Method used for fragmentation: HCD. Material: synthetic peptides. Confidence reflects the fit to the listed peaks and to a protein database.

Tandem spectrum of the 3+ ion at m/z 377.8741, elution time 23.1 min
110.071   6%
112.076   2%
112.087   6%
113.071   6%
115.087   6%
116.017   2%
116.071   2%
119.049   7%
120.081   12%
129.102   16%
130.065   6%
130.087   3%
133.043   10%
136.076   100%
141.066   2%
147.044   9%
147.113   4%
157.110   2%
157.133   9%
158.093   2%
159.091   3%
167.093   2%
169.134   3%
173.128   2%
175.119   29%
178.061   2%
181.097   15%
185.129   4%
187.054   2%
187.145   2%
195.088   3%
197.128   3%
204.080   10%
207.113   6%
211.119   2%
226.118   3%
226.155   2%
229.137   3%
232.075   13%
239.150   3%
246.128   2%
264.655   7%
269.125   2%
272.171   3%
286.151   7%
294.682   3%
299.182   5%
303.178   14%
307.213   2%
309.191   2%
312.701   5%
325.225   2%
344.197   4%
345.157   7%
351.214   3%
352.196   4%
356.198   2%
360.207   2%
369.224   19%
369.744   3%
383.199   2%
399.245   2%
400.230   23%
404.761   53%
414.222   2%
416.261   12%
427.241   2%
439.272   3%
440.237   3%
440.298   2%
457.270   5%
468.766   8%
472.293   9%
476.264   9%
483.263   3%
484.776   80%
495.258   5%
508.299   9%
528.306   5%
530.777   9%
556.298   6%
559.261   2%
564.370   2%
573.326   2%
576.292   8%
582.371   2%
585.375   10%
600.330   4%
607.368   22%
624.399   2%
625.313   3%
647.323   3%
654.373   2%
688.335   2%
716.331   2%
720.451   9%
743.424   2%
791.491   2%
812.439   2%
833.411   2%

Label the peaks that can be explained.
136.076 (immonium Y), 484.776 (y_8++), 404.761 (y_7++), 175.119 (y_1), 607.368 (y_5-NH3), 369.224 (y_3), 232.075 (int(C(cam)A)), 133.043 (immonium C(cam)), 204.080 (int(C(cam)A-CO)), 476.264 (y_8-NH3++), 157.133 (int(AI-CO)), 720.451 (y_6-NH3), 508.299 (y_4-NH3), 345.157 (int(C(cam)AI)), 112.087 (immonium R-NH3), 312.701 (y_5++), 352.196 (y_3-NH3), 185.129 (int(AI)), 351.214 (y_3-H2O), 272.171 (y_2), 158.093 (y_1-NH3), 791.491 (y_7-NH3), 157.110 (y_1-H2O), 624.399 (y_5), 440.298 (int(AIVR))

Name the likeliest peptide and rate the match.
* YC(cam)AIVRPPR - near certain, 99%

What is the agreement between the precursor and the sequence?
Error -1.2 ppm vs. calculated m/z 377.8746.